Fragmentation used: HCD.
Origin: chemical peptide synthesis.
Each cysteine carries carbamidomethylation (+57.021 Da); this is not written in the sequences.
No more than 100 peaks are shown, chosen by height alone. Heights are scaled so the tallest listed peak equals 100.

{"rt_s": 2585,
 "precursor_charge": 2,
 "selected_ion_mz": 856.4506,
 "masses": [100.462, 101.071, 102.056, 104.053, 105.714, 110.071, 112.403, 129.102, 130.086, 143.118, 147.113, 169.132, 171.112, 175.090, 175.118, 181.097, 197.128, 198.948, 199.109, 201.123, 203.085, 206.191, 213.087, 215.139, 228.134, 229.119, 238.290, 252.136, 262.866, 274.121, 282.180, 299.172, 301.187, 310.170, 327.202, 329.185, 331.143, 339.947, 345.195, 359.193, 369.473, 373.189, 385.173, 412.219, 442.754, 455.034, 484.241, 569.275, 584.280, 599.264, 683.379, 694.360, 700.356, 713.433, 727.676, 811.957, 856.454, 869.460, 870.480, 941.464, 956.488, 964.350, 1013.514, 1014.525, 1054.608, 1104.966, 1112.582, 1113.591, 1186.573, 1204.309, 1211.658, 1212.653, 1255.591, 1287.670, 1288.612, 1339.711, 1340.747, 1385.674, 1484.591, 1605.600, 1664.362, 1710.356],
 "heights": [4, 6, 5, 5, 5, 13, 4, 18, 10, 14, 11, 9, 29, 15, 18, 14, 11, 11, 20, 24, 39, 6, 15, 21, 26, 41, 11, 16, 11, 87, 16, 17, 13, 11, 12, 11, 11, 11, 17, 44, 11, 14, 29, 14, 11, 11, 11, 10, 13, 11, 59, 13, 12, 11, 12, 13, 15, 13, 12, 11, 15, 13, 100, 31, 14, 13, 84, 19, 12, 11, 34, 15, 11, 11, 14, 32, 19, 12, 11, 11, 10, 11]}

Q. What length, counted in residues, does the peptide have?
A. The peptide is 16 residues long.

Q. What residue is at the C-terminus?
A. Arginine, symbol R.

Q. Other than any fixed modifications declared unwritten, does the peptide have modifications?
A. The answer is no.

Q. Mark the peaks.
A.
| m/z | ion |
|---|---|
| 175.118 | y1 +R |
| 683.379 | y6 |
| 869.460 | y7 +W |
| 956.488 | y8 +S |
| 1013.514 | y9 +G |
| 1112.582 | y10 +V |
| 1211.658 | y11 +V |
| 1339.711 | y12 +Q |
| 203.085 | b2 +MA |
| 274.121 | b3 +A |
| 373.189 | b4 +V |
| 175.090 | a2 |
| 345.195 | a4 |
| 856.454 | precursor++ |
| 299.172 | AVQ internal |
| 327.202 | VQV internal |
| 412.219 | PSVQ internal |
| 101.071 | immonium Q |
| 104.053 | immonium M |
| 1014.525 | y9 isotope |
| 1113.591 | y10 isotope |
| 1212.653 | y11 isotope |

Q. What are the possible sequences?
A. MAAVQVVGSWPSVQPR (prob. 99%)